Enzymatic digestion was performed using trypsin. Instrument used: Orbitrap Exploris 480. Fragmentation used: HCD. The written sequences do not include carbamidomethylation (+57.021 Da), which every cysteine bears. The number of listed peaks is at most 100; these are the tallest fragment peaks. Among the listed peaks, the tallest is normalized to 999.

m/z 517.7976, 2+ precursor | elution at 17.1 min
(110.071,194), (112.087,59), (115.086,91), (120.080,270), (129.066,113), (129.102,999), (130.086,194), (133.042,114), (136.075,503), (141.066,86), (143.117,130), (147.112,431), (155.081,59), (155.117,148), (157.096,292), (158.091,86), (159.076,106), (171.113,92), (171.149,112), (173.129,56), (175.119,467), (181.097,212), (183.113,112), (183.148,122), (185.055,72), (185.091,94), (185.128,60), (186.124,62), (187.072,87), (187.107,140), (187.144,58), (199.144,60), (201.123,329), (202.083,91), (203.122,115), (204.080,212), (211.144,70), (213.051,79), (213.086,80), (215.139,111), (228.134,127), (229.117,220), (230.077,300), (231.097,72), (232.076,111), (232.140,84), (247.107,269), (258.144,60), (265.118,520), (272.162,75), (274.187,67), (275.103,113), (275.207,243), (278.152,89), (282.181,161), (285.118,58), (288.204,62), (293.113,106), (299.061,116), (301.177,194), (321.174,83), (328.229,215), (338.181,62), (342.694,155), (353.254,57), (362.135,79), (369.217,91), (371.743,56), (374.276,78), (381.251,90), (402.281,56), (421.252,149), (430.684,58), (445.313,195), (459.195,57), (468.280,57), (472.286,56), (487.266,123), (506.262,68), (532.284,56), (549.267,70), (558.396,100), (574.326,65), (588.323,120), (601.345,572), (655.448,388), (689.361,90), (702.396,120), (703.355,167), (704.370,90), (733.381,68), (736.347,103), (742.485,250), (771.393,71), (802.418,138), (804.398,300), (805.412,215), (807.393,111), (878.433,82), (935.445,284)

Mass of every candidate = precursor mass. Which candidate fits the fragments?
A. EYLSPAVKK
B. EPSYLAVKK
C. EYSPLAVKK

EYSPLAVKK, candidate C. In terms of matched b and y ions, the counts are 7 for A, 5 for B and 10 for C.

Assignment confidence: 0.99
Peak assignments:
mz,ion
129.102,y1-H2O+
130.086,y1-NH3+
136.075,imm Y
147.112,y1+
265.118,a2+
275.103,b2-H2O+
275.207,y2+
282.181,PLA internal
293.113,b2+
328.229,y6++
362.135,b3-H2O+
371.743,y7++
374.276,y3+
381.251,PLAV internal
445.313,y4+
558.396,y5+
655.448,y6+
742.485,y7+
Looks chimeric with: VGAATEVEMK/2 at m/z 517.76, with b2+ 157.096, b3+ 228.134, y2+ 278.152, y4+ 506.262, y7+ 807.393, y8+ 878.433, y9+ 935.445